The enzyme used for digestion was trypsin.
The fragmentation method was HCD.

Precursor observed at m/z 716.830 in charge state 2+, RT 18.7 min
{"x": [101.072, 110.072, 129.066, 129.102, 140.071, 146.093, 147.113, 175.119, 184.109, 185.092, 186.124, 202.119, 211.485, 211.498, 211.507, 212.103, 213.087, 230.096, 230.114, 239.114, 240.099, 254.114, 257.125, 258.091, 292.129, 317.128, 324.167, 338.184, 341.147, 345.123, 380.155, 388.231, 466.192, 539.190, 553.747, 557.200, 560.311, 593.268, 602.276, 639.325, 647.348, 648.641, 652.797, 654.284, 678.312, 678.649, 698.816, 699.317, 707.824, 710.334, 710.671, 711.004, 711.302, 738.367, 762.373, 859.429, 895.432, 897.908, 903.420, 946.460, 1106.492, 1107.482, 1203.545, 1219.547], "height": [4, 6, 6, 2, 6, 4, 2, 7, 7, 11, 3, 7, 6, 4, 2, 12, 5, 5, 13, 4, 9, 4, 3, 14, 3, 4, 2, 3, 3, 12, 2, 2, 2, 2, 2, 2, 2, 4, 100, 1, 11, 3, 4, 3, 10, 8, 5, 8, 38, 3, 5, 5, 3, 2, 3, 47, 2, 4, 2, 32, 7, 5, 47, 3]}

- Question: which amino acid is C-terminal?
  Arginine, R.

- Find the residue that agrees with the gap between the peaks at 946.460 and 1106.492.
  The separation is 160.032, consistent with cysteine (C) with carbamidomethylation at residue mass 160.031.

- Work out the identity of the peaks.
  175.12 y1 +R, 388.23 y3 +NV, 560.31 y5 +TA, 647.35 y6 +S, 762.37 y7 +D, 859.43 y8 +P, 946.46 y9 +S, 1106.49 y10 +C(+57.02), 553.75 y10 2+, 1203.55 y11 +P, 602.28 y11 2+, 652.80 y12 2+ +T, 230.11 b2 +QT, 593.27 y11-H2O 2+, 212.10 b2-H2O, 213.09 b2-NH3, 557.20 b5-NH3, 101.07 a1, 202.12 a2, 707.82 parent-H2O 2+, 185.09 int. SP, 230.10 int. PC(+57.02)-CO, 258.09 int. PC(+57.02), 345.12 int. PC(+57.02)S

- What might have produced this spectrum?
  QTPC(+57.02)SPDSTANVR
Match probability: 0.99

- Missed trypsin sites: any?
  No site was missed.

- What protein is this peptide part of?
  SLIT-ROBO Rho GTPase-activating protein 2C (SRGAP2C, P0DJJ0), residues 202 to 214.

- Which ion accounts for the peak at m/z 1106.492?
  The m/z 1106.492 peak is y10, meaning the last 10 residues (CSPDSTANVR), charge 1+.